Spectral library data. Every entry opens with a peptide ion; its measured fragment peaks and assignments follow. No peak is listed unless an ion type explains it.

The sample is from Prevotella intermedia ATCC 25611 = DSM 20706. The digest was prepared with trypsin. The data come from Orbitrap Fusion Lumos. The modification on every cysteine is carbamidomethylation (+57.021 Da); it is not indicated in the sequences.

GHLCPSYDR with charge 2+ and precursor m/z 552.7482
BEGIN PEAKS
86.10,0.349 = imm(L/I)
88.04,0.110 = imm(D)
110.07,0.111 = imm(H)
167.09,0.178 = a2
175.12,0.261 = y1
195.09,1.000 = b2
308.17,0.295 = b3
637.30,0.491 = y5
797.33,0.512 = y6
910.42,0.656 = y7
END PEAKS
Confidence: 99%

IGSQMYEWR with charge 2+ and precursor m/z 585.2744
BEGIN PEAKS
84.04,0.055 = imm(E-H2O)
86.10,0.872 = imm(L/I)
101.07,0.154 = imm(Q)
102.05,0.093 = imm(E)
136.08,0.531 = imm(Y)
158.09,0.098 = y1-NH3
171.11,0.325 = b2
175.12,0.398 = y1
216.10,0.198 = internal-SQ
240.13,0.130 = b3-H2O
361.20,0.461 = y2
490.24,0.213 = y3
653.31,0.580 = y4
784.35,1.000 = y5
895.37,0.264 = y6-NH3
912.41,0.215 = y6
999.43,0.235 = y7
1056.46,0.965 = y8
END PEAKS
Confidence: 99%

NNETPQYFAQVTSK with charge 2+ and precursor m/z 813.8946
BEGIN PEAKS
101.07,0.150 = imm(Q)
129.10,0.076 = y1-H2O
147.11,0.107 = y1
212.07,0.239 = b2-NH3
229.09,0.571 = b2
234.14,0.122 = y2
335.19,0.253 = y3
341.11,0.164 = b3-NH3
358.14,0.472 = b3
389.18,0.108 = internal-PQY
434.26,0.097 = y4
442.16,0.171 = b4-NH3
536.25,0.084 = internal-PQYF
562.32,0.134 = y5
584.80,0.150 = y10^2
633.36,0.203 = y6
735.35,0.169 = internal-PQYFAQ
780.43,0.251 = y7
943.49,0.289 = y8
1168.60,1.000 = y10
1269.65,0.180 = y11
END PEAKS
Confidence: 99%

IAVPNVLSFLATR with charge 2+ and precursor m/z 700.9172
BEGIN PEAKS
157.13,0.094 = a2
175.12,0.026 = y1
184.11,0.025 = internal-PN-CO
185.13,0.552 = b2
186.12,0.010 = internal-NV-CO
212.10,0.292 = internal-PN
214.12,0.018 = internal-NV
276.17,0.019 = y2
284.20,0.060 = b3
311.17,0.283 = internal-VPN
347.20,0.047 = y3
410.24,0.018 = internal-VPNV
424.26,0.065 = internal-PNVL
460.29,0.036 = y4
478.27,0.010 = b5-NH3
495.29,0.015 = b5
511.29,0.015 = internal-PNVLS
550.32,0.021 = y10-H2O^2
550.81,0.039 = y10-NH3^2
559.32,0.326 = y10^2
594.36,0.011 = b6
600.34,0.012 = y11-NH3^2
607.36,0.109 = y5
608.86,0.036 = y11^2
694.39,0.414 = y6
807.47,0.468 = y7
906.54,0.203 = y8
1003.56,0.011 = y9-NH3
1020.58,0.214 = y9
1099.63,0.010 = y10-H2O
1100.62,0.025 = y10-NH3
1117.64,1.000 = y10
1216.71,0.045 = y11
1287.74,0.031 = y12
END PEAKS
Confidence: 99%